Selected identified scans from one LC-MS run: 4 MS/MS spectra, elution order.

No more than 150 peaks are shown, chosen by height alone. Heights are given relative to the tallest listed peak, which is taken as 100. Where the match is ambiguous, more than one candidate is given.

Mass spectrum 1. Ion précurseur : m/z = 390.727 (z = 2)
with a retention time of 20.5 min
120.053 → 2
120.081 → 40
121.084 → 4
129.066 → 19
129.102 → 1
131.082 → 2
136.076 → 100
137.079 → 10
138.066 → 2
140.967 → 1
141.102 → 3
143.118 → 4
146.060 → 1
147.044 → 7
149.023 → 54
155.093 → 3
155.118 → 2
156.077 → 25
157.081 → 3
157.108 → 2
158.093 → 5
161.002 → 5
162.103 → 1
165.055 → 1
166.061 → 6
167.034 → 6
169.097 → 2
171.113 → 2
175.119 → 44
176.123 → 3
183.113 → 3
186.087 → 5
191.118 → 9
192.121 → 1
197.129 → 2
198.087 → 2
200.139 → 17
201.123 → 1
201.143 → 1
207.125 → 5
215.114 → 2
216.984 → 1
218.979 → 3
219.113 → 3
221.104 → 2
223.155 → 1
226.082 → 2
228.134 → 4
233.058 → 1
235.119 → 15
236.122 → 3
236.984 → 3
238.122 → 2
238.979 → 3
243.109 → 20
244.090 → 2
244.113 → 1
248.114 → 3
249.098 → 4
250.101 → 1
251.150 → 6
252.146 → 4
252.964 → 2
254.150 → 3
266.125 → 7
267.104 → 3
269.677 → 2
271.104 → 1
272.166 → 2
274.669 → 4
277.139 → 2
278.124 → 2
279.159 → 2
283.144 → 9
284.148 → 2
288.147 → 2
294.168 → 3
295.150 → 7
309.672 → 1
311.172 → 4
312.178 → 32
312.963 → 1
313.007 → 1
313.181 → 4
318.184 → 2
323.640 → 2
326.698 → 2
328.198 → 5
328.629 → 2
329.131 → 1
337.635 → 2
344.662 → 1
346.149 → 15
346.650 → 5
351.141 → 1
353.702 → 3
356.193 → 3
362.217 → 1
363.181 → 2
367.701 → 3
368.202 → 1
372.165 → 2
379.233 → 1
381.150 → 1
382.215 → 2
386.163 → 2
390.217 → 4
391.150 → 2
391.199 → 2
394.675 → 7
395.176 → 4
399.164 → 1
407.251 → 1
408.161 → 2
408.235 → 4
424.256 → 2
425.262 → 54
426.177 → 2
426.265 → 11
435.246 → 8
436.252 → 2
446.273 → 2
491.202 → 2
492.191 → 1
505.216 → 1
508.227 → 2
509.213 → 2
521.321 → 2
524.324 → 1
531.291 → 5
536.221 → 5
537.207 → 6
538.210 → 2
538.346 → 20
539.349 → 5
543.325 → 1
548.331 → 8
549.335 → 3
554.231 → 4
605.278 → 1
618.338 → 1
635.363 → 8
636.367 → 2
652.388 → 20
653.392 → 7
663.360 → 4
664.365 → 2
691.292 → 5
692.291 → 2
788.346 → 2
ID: AGNILHR - 0.98
Peak annotations: 129.066 b_2, 157.108 y_1-H2O, 158.093 y_1-NH3, 175.119 y_1, 176.123 y_1 M+1, 215.114 a_3, 226.082 b_3-NH3, 243.109 b_3, 244.113 b_3 M+1, 269.677 y_4++, 294.168 y_2-H2O, 295.150 y_2-NH3, 312.178 y_2, 313.181 y_2 M+1, 318.184 y_5-NH3++, 326.698 y_5++, 328.198 a_4, 356.193 b_4, 382.215 precursor-NH3++, 407.251 y_3-H2O, 408.235 y_3-NH3, 425.262 y_3, 426.265 y_3 M+1, 521.321 y_4-NH3, 538.346 y_4, 539.349 y_4 M+1, 635.363 y_5-NH3, 636.367 y_5-NH3 M+1, 652.388 y_5, 653.392 y_5 M+1

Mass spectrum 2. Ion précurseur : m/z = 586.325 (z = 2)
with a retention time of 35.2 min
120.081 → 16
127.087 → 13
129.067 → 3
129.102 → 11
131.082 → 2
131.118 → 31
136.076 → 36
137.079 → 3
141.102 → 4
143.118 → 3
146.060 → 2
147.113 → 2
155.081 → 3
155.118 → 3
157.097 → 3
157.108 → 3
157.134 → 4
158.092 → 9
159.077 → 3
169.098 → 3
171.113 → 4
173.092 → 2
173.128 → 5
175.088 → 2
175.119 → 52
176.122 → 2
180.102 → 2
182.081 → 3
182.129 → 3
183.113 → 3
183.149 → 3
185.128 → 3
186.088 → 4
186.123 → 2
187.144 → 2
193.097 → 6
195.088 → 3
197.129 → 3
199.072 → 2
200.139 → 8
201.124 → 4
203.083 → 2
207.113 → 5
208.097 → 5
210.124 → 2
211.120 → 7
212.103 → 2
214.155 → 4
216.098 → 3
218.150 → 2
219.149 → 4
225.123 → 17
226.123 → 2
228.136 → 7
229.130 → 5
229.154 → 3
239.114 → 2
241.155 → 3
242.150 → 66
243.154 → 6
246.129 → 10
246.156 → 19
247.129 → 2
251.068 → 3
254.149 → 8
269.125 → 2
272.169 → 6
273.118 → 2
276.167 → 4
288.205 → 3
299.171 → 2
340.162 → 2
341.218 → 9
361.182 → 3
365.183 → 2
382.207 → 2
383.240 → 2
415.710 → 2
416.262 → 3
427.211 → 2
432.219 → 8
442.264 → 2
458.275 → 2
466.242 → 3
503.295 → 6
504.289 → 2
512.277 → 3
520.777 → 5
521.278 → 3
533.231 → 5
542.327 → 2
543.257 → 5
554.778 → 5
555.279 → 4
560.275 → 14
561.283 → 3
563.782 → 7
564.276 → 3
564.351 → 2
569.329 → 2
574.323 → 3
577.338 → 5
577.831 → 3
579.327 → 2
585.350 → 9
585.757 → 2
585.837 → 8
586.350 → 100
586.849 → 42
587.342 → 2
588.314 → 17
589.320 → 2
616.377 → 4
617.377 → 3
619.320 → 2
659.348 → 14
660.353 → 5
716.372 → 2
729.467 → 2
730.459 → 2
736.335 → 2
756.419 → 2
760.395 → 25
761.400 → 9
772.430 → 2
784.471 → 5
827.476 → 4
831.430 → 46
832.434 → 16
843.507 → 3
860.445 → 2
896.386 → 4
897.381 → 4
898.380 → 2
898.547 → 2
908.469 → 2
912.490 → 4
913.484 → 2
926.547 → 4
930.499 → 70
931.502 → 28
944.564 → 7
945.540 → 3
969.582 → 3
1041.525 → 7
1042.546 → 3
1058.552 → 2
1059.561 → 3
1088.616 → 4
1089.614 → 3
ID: IQVATVQGEAR - 0.99
Peak annotations: 143.118 VA-CO internal, 155.081 AT-H2O internal, 157.108 y_1-H2O, 158.092 y_1-NH3, 171.113 VA internal, 173.092 AT internal, 173.128 TV-CO internal, 175.119 y_1, 176.122 y_1 M+1, 183.113 TV-H2O internal, 186.088 QG internal, 200.139 QV-CO internal, 201.124 TV internal, 214.155 a_2, 225.123 b_2-NH3, 228.136 QV internal, 229.130 y_2-NH3, 242.150 b_2, 243.154 b_2 M+1, 246.156 y_2, 299.171 QVA internal, 341.218 b_3, 432.219 y_4, 520.777 y_10-H2O++, 521.278 y_10-H2O++ M+1, 543.257 y_5-NH3, 560.275 y_5, 561.283 y_5 M+1, 659.348 y_6, 660.353 y_6 M+1, 760.395 y_7, 761.400 y_7 M+1, 831.430 y_8, 832.434 y_8 M+1, 912.490 y_9-H2O, 930.499 y_9, 931.502 y_9 M+1, 1041.525 y_10-NH3, 1058.552 y_10, 1059.561 y_10 M+1
Further peaks fit a co-eluting peptide: ARTNIISAVAR, 2+, precursor 586.35. Ions: 416.262 y_4, 503.295 y_5, 616.377 y_6, 827.476 b_8, 843.507 y_8, 926.547 b_9

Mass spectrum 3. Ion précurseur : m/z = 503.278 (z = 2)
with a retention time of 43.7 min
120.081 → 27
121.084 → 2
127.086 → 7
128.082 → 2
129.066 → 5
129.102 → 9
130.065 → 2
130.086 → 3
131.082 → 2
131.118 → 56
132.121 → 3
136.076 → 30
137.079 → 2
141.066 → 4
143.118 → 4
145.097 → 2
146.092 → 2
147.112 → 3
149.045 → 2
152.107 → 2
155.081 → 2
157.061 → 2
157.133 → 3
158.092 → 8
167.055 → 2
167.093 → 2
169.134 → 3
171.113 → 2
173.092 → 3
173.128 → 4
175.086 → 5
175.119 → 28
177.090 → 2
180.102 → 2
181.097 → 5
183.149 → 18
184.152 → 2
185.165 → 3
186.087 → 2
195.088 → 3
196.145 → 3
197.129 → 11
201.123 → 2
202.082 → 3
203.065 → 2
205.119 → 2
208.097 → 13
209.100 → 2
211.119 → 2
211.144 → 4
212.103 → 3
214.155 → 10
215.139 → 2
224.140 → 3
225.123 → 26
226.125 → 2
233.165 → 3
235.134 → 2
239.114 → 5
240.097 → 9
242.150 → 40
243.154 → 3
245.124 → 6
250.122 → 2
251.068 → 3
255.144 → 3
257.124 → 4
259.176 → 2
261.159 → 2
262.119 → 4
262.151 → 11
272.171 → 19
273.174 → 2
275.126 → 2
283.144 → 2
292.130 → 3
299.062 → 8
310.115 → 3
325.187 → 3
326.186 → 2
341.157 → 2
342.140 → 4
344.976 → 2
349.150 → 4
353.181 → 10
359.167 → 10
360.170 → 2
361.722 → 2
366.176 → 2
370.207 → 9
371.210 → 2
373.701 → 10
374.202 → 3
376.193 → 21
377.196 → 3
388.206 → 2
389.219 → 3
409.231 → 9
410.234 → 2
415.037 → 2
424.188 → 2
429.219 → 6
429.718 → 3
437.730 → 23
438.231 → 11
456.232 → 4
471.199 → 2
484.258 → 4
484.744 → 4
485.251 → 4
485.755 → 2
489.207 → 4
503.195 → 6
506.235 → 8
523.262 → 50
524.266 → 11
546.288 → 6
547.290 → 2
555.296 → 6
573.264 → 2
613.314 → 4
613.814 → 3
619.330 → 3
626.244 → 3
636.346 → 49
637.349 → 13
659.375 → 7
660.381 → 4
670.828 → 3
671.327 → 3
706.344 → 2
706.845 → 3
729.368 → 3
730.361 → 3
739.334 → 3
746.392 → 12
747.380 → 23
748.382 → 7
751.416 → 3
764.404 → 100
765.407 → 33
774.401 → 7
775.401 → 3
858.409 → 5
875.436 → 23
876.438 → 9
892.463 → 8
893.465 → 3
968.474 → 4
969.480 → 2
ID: LQQLFNSR - 0.99
Peak annotations: 120.081 imm F, 121.084 imm F M+1, 158.092 y_1-NH3, 175.119 y_1, 202.082 NS internal, 214.155 a_2, 224.140 b_2-H2O, 225.123 b_2-NH3, 226.125 b_2-NH3 M+1, 233.165 LF-CO internal, 242.150 b_2, 243.154 b_2 M+1, 245.124 y_2-NH3, 257.124 QQ internal, 261.159 LF internal, 262.119 FN internal, 262.151 y_2, 349.150 FNS internal, 353.181 b_3-NH3, 359.167 y_3-NH3, 360.170 y_3-NH3 M+1, 370.207 b_3, 371.210 b_3 M+1, 373.701 y_6-H2O++, 374.202 y_6-H2O++ M+1, 376.193 y_3, 377.196 y_3 M+1, 389.219 QLF internal, 437.730 y_7-H2O++, 438.231 y_7-H2O++ M+1, 506.235 y_4-NH3, 523.262 y_4, 524.266 y_4 M+1, 636.346 y_5, 637.349 y_5 M+1, 746.392 y_6-H2O, 747.380 y_6-NH3, 748.382 y_6-NH3 M+1, 764.404 y_6, 765.407 y_6 M+1, 875.436 y_7-NH3, 876.438 y_7-NH3 M+1, 892.463 y_7, 893.465 y_7 M+1

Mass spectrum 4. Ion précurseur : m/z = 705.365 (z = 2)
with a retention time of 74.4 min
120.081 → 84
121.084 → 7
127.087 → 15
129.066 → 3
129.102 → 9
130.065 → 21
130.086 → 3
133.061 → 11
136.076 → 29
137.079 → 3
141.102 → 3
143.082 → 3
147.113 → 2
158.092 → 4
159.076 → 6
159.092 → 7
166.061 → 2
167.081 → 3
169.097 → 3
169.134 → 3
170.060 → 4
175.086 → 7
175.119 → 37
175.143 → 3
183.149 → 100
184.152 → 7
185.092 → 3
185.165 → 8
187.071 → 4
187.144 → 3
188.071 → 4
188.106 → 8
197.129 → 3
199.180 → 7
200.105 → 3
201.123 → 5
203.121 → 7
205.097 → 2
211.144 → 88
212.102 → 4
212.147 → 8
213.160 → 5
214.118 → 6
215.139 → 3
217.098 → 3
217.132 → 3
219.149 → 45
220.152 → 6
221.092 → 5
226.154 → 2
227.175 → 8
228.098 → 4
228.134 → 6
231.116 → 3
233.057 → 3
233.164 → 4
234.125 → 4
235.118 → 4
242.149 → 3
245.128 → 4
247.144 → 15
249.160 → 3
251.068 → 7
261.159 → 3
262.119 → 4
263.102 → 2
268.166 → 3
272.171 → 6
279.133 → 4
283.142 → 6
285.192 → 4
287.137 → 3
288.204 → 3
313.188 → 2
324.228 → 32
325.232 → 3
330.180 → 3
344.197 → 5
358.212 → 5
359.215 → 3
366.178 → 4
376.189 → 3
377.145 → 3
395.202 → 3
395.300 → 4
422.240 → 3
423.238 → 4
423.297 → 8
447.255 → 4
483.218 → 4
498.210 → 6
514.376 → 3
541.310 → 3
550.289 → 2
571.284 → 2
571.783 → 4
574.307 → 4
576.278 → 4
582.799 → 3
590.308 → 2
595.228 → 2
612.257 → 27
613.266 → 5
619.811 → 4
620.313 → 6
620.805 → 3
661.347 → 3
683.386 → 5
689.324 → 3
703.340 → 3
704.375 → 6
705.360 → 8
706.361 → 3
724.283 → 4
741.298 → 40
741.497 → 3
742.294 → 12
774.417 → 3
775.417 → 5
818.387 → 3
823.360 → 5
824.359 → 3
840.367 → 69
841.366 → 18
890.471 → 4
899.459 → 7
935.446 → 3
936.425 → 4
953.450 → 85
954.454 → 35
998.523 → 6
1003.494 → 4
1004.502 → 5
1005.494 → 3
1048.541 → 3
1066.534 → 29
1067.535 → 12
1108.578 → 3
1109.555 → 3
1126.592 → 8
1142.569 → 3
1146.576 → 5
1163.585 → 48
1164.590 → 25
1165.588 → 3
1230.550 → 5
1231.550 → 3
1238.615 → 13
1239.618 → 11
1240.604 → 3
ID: VFPLLVENCGYR - 0.90
Peak annotations: 120.081 imm F, 121.084 imm F M+1, 136.076 imm Y, 137.079 imm Y M+1, 158.092 y_1-NH3, 175.119 y_1, 183.149 PL-CO internal, 184.152 PL-CO internal M+1, 185.165 LV-CO internal, 199.180 LL-CO internal, 211.144 PL internal, 212.147 PL internal M+1, 213.160 LV internal, 217.132 FP-CO internal, 219.149 a_2, 220.152 a_2 M+1, 221.092 GY internal, 227.175 LL internal, 245.128 FP internal, 247.144 b_2, 324.228 PLL internal, 325.232 PLL internal M+1, 344.197 b_3, 358.212 FPL internal, 359.215 FPL internal M+1, 395.202 y_3, 423.297 PLLV internal, 498.210 y_4, 595.228 y_5-NH3, 612.257 y_5, 613.266 y_5 M+1, 741.298 y_6, 840.367 y_7, 841.366 y_7 M+1, 935.446 y_8-H2O, 936.425 y_8-NH3, 953.450 y_8, 954.454 y_8 M+1, 1066.534 y_9, 1067.535 y_9 M+1, 1163.585 y_10, 1164.590 y_10 M+1, 1165.588 y_10 M+2

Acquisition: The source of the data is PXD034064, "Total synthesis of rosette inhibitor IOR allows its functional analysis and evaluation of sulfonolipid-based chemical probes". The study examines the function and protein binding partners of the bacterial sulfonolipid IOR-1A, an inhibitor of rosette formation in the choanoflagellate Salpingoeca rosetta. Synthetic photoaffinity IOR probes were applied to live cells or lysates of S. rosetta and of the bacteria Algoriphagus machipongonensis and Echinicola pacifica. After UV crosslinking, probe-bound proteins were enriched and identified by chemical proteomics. Peptides were produced with trypsin as the protease.